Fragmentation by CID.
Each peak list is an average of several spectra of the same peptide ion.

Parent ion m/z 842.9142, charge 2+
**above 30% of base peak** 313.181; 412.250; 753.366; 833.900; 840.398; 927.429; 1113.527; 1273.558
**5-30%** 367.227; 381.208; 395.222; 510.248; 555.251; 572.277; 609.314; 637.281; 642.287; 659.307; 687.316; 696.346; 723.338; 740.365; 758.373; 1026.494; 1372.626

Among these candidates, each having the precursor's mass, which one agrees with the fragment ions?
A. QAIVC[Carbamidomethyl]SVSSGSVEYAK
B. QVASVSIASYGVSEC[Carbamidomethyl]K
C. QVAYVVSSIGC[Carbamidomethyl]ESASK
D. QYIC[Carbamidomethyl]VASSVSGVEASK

A, i.e. QAIVC[Carbamidomethyl]SVSSGSVEYAK.

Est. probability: 0.99
Annotation: 313.181 (b3), 381.208 (y3), 395.222 (b4-NH3), 412.250 (b4), 510.248 (y4), 555.251 (b5-NH3), 572.277 (b5), 609.314 (y5), 637.281 (y12++), 642.287 (b6-NH3), 659.307 (b6), 696.346 (y6), 740.365 (b7-H2O), 753.366 (y7), 758.373 (b7), 833.900 (p-H2O++), 840.398 (y8), 927.429 (y9), 1026.494 (y10), 1113.527 (y11), 1273.558 (y12), 1372.626 (y13)